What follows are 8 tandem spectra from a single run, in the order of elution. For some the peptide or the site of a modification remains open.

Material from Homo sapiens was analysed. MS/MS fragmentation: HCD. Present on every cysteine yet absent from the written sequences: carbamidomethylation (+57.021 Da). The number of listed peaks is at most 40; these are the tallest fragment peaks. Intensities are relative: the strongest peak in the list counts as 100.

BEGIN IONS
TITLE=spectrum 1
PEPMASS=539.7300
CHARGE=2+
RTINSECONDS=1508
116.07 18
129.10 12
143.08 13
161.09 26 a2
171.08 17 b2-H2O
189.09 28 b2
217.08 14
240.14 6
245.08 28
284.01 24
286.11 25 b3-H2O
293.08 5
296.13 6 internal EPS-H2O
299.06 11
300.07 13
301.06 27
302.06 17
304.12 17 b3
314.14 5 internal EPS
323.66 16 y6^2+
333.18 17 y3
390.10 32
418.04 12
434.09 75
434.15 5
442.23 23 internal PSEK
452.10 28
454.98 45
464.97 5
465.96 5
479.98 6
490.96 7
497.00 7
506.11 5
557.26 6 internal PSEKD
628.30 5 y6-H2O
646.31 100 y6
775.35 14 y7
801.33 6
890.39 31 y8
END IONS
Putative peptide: STDEPSEKDA
How sure: 0.90
Mass error: -0.7 ppm

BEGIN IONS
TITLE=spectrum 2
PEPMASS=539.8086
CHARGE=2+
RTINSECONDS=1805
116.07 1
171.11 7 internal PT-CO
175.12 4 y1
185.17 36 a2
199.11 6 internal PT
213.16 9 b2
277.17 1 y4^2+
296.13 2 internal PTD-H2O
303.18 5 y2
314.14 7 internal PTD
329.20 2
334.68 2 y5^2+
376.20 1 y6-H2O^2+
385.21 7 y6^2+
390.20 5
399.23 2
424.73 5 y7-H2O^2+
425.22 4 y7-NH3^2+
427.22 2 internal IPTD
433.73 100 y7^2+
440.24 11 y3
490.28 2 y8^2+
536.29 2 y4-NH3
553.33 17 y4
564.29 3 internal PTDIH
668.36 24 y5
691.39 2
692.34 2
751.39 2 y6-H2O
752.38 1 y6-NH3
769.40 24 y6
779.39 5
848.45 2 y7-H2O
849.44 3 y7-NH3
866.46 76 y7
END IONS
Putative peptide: VIPTDIHQR
How sure: 0.99
Mass error: +8.9 ppm

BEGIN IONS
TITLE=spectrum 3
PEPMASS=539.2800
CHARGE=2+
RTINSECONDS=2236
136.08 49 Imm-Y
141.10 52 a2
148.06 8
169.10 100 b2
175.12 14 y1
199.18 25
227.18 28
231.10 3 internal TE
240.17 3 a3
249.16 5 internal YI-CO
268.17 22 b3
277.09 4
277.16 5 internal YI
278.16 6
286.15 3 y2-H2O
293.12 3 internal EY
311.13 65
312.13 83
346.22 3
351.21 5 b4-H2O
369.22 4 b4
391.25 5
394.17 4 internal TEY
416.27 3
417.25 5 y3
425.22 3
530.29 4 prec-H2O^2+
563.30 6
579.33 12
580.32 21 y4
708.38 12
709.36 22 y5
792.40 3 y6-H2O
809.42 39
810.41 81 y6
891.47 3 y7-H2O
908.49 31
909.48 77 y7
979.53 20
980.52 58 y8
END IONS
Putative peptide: PAVTEYIQ(deam)R
How sure: 0.90
Mass error: -4.4 ppm

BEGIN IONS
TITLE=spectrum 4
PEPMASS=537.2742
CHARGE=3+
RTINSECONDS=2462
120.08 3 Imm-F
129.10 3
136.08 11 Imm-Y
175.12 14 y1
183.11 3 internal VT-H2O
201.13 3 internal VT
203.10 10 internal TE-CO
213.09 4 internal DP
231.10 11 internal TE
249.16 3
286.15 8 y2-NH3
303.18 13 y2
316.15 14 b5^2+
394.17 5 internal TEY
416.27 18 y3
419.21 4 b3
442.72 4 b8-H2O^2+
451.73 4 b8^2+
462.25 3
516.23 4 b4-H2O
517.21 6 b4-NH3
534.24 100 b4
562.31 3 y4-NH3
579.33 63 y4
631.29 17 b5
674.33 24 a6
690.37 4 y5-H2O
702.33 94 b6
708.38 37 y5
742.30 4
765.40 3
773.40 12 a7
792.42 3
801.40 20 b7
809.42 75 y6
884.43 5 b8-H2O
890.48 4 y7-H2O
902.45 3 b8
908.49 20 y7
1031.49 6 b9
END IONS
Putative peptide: RDFDPAVTEYIQR
How sure: 0.99
Mass error: +6.9 ppm

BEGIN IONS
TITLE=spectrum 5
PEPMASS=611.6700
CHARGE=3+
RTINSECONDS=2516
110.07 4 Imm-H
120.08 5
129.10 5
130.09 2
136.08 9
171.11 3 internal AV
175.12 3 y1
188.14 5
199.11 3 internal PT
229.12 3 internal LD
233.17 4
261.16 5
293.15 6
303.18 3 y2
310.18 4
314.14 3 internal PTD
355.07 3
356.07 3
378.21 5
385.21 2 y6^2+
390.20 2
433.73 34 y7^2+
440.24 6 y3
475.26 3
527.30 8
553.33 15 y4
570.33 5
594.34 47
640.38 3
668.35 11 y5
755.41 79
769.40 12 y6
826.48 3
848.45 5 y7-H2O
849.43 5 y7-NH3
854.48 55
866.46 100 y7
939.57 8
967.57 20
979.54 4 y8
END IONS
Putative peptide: (ac)-GKEAVLDVIPTDIHQR
How sure: 0.99
Mass error: +4.9 ppm

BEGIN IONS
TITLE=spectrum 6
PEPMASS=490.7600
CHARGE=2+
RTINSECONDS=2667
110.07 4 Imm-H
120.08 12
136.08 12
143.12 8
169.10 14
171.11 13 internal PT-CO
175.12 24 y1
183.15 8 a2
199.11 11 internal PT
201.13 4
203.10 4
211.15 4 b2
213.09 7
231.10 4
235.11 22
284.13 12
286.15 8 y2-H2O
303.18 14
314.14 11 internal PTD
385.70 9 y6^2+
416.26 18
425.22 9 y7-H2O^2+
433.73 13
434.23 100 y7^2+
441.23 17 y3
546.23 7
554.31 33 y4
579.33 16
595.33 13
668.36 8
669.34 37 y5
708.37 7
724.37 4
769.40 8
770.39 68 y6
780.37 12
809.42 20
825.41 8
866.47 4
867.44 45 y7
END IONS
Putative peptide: IPTDIHQ(deam)R
How sure: 0.90
Mass error: -3.3 ppm

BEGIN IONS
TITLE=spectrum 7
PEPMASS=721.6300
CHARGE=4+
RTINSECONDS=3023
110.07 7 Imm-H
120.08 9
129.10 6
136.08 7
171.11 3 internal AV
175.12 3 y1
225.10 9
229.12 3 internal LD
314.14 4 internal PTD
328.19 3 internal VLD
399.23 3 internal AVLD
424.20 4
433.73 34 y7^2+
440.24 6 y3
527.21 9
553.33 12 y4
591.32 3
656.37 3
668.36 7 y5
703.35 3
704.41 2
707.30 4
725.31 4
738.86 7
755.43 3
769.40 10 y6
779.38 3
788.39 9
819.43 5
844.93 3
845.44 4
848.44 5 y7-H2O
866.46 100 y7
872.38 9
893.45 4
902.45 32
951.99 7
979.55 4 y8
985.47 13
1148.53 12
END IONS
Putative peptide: VMEKAGGM(ox)ATTGKEAVLDVIPTDIHQR
How sure: 0.45
Alternative assignments: VM(ox)EKAGGMATTGKEAVLDVIPTDIHQR 0.45

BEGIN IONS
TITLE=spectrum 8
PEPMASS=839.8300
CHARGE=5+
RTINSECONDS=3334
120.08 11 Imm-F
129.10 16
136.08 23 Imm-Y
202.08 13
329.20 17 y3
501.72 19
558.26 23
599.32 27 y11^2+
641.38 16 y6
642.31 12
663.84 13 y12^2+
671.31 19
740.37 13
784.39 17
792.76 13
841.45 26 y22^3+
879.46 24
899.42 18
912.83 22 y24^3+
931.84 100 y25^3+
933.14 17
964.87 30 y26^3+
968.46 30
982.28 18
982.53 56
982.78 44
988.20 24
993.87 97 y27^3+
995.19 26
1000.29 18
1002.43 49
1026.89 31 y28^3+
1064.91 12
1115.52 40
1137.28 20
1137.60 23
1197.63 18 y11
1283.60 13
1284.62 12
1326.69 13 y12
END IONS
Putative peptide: (ac)-LDGSSNIDCLVSVGTIFGIYRKKSTDEPSEKDALQPGR
How sure: 0.60
Alternative assignments: other 0.40